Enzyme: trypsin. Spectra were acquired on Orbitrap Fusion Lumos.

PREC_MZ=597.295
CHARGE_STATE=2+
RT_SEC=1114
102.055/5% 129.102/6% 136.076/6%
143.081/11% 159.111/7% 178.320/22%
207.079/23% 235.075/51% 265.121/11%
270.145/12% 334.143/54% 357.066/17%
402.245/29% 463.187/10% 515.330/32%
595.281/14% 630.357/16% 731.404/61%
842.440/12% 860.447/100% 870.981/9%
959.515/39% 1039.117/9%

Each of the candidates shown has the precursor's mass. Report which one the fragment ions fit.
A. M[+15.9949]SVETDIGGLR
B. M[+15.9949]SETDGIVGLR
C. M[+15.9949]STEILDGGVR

A. Matched b and y ions by option: 9 for A, 2 for B and 2 for C.

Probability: 99%
Identified fragments: y4 (402.25), y5 +I (515.33), y6 +D (630.36), y7 +T (731.40), y8 +E (860.45), y9 +V (959.52), b2 +M[+15.9949]S (235.08), b3 +V (334.14), b4 +E (463.19), y8-H2O (842.44), b3-CH4SO (270.15), a2 (207.08), immonium E (102.06)